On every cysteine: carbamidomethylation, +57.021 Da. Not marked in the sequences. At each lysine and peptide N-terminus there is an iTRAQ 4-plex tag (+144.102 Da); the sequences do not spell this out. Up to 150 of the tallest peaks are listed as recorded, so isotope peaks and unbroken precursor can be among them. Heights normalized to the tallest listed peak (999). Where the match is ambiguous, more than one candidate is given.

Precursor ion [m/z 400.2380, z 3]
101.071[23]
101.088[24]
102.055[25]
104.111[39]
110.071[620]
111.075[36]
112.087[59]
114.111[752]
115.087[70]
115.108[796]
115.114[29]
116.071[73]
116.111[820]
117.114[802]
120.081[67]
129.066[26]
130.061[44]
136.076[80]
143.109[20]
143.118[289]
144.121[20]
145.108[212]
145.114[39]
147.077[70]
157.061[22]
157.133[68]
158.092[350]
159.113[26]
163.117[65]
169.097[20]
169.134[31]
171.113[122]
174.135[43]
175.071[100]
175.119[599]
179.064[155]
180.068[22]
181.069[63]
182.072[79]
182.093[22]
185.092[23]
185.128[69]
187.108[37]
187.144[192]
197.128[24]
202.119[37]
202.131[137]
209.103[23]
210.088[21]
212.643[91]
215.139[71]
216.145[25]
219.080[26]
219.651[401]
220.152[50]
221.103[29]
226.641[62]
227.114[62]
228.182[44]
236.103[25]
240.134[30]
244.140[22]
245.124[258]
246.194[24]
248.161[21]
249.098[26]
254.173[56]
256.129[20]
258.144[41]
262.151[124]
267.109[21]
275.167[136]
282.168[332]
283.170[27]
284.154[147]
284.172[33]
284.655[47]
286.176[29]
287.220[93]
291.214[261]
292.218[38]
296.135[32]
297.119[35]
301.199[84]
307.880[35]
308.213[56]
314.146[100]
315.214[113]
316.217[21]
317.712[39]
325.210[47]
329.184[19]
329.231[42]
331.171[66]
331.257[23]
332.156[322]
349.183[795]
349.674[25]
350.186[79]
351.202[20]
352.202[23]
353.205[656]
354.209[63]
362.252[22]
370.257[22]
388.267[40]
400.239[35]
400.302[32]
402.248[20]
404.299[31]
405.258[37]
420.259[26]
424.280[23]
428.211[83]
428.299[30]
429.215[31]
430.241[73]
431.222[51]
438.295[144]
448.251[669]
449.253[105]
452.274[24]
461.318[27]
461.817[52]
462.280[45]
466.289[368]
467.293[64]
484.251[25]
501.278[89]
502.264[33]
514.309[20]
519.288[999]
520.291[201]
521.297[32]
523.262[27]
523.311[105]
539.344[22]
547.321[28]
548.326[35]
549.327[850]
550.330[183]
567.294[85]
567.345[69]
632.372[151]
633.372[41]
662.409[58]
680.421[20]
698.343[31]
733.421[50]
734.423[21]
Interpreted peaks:
110.071 immonium H
111.075 immonium H 13C
112.087 immonium R-NH3
114.111 tag reporter
115.108 tag reporter
115.114 tag reporter
116.111 tag reporter
117.114 tag reporter
143.118 internal AV-CO
144.121 internal AV-CO 13C
145.108 cleaved tag
147.077 internal SS-CO
157.061 internal SS-H2O
157.133 internal AI-CO
158.092 y1-NH3
159.113 internal VS-CO
169.097 internal VS-H2O
171.113 internal AV
175.071 internal SS
175.119 y1
185.128 internal AI
187.108 internal VS
187.144 internal IT-CO
197.128 internal IT-H2O
215.139 internal IT
216.145 internal IT 13C
240.134 internal AVS-H2O
244.140 y2-H2O
245.124 y2-NH3
254.173 a1
258.144 internal AVS
262.151 y2
275.167 b4-H2O(2+)
282.168 b1
283.170 b1 13C
284.172 b4(2+)
286.176 internal AIT
325.210 a2
331.171 y3-H2O
332.156 y3-NH3
349.183 y3
350.186 y3 13C
353.205 b2
354.209 b2 13C
400.239 p(3+)
430.241 y4-H2O
431.222 y4-NH3
438.295 a3
448.251 y4
449.253 y4 13C
466.289 b3
467.293 b3 13C
501.278 y5-H2O
502.264 y5-NH3
519.288 y5
520.291 y5 13C
521.297 y5 13C2
549.327 b4-H2O
550.330 b4-H2O 13C
632.372 y6
633.372 y6 13C
662.409 b5-H2O
680.421 b5
733.421 y7
734.423 y7 13C
Match: HAITIAVSSR
How sure: secure, 99%
Also possible: none found
Modifications: only the fixed ones; Elemental formula: C49[13C]3H91N16[15N]O15; Precursor error: -2.5 ppm; Matched intensity: 76%; Order not shown by the fragments: none

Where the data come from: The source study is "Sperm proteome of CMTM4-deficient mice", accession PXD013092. This one is from Mus musculus. The sample: material: sperm; itraq mix: Cmtm4 knockout and wild type. Digested with trypsin. The mass spectrometer was Q Exactive.